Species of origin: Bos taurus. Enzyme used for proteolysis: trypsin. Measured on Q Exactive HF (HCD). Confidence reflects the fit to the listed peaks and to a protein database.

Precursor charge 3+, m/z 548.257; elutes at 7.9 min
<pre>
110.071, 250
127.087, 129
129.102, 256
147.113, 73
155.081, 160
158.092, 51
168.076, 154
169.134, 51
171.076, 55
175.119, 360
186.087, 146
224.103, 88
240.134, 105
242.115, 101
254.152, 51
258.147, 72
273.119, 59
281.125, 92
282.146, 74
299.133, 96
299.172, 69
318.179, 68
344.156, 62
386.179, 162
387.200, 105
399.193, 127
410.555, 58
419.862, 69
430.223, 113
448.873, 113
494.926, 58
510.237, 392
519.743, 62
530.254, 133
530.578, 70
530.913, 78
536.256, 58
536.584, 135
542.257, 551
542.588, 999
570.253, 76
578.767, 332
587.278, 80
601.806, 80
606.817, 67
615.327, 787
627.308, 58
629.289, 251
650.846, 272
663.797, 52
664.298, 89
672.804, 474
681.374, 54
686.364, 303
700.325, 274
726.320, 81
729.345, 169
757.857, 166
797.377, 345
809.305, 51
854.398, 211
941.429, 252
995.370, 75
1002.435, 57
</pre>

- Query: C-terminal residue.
  Residue: arginine (R).

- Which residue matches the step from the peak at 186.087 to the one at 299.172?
  Subtraction gives 113.085, which matches the residue mass of leucine or isoleucine (L/I) (113.084).

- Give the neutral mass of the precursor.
  1641.749 Da, obtained as 3 × (m/z − 1.00728).

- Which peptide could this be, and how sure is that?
  QGLSTHC[+57.0215]SQTRPDR (probable)

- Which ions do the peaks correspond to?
  immonium H 110.071; a2 158.092; b2-18 168.076; y1 175.119; b2 186.087; int. GLS-18 240.134; int. GLS 258.147; y2-17 273.119; b3-17 282.146; b3 299.172; y3 387.200; y7(2+) 430.223; y11(3+) 448.873; y8(2+) 510.237; p-18(3+) 542.257; p-17(3+) 542.588; y9-17(2+) 570.253; y9(2+) 578.767; y10(2+) 629.289; y11-18(2+) 663.797; y11-17(2+) 664.298; y11(2+) 672.804; b13-17(2+) 726.320; y12(2+) 729.345; y13(2+) 757.857; y8-17 1002.435